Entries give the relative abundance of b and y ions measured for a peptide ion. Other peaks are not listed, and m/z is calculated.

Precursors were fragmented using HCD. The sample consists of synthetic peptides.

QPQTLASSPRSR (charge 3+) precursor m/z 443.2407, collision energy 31
175.1190	6	y1
226.1186	4	b2
258.1561	3	y4++
262.1510	2	y2
301.6721	6	y5++
345.1881	26	y6++
380.7067	100	y7++
487.7725	79	y9++
515.3049	3	y4
533.7856	2	b10++
551.8018	75	y10++
577.3016	5	b11++
600.3282	8	y11++
602.3369	1	y5
689.3689	3	y6
760.4060	4	y7

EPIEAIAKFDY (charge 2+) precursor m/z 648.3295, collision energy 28
182.0812	38	y1
227.1026	7	b2
297.1081	24	y2
340.1867	6	b3
378.7000	2	y6++
444.1765	10	y3
469.2293	5	b4
535.2819	5	y9++
540.2664	6	b5
557.7926	4	b10++
572.2715	43	y4
583.8082	13	y10++
643.3086	100	y5
653.3505	5	b6
724.3876	4	b7
756.3926	69	y6
827.4298	81	y7
852.4825	2	b8
956.4724	59	y8
999.5510	3	b9
1069.5564	20	y9
1114.5779	5	b10

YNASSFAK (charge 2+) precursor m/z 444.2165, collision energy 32
147.1128	31	y1
218.1499	56	y2
278.1135	49	b2
349.1506	7	b3
365.2183	22	y3
452.2504	41	y4
539.2824	50	y5
610.3195	100	y6
724.3624	73	y7